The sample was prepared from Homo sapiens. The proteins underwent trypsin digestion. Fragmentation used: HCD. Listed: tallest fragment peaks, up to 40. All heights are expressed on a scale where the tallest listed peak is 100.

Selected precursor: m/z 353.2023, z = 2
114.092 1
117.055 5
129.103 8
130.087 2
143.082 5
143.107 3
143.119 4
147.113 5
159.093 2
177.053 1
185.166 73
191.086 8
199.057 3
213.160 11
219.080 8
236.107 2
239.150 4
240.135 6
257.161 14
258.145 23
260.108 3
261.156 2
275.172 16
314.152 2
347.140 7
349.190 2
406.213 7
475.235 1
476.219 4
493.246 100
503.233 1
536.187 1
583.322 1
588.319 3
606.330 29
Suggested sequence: VISMQK - very high, 99%
Mods: none
Formula: C30H56N8O9S
Calculated mass: 704.3891 Da
Precursor error: +1.3 ppm
Residues whose order the peaks leave open: none
Interpreted peaks:
147.113,y1+
275.172,y2+
406.213,y3+
493.246,y4+
606.330,y5+
213.160,b2+
129.103,y1-H2O+
130.087,y1-NH3+
257.161,y2-H2O+
258.145,y2-NH3+
475.235,y4-H2O+
476.219,y4-NH3+
588.319,y5-H2O+
185.166,a2+
191.086,SM-CO internal
219.080,SM internal
260.108,MQ internal
347.140,SMQ internal